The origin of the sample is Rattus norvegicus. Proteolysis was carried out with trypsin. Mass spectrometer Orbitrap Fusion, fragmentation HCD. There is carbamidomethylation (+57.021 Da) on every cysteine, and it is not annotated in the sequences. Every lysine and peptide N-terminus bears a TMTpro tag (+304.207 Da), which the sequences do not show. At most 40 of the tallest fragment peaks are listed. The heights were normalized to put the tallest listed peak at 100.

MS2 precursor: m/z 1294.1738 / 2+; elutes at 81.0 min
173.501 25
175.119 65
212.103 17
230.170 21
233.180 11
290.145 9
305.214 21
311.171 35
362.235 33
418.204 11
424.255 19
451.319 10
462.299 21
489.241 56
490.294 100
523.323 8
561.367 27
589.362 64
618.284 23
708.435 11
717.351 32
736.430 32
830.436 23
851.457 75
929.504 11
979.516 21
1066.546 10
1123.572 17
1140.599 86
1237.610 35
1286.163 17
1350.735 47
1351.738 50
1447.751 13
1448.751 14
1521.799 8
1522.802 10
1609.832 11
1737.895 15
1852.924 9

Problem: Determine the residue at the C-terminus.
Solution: Residue: arginine (R).

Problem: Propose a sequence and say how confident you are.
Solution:
1. GQVFDQSGNPLPNVIVEAQDR | 0.99

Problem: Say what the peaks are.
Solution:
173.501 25 unknown
175.119 65 y1+
212.103 17 internal-NP
230.170 21 unknown
233.180 11 unknown
290.145 9 y2+
305.214 21 tag ion
311.171 35 internal-PNV
362.235 33 b1+
418.204 11 y3+
424.255 19 internal-LPNV
451.319 10 unknown
462.299 21 a2+
489.241 56 y4+
490.294 100 b2+
523.323 8 internal-PNVIV
561.367 27 a3+
589.362 64 b3+
618.284 23 y5+
708.435 11 a4+
717.351 32 y6+
736.430 32 b4+
830.436 23 y7+
851.457 75 b5+
929.504 11 y8+
979.516 21 b6+
1066.546 10 b7+
1123.572 17 b8+
1140.599 86 y10+
1237.610 35 b9+
1286.163 17 unknown
1350.735 47 y12+
1351.738 50 y12+ M+1
1447.751 13 b11+
1448.751 14 b11+ M+1
1521.799 8 y14+
1522.802 10 y14+ M+1
1609.832 11 unknown
1737.895 15 unknown
1852.924 9 unknown

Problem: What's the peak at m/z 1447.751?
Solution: m/z 1447.751 is labelled b11+, which refers to the first 11 residues (GQVFDQSGNPL), charge 1+.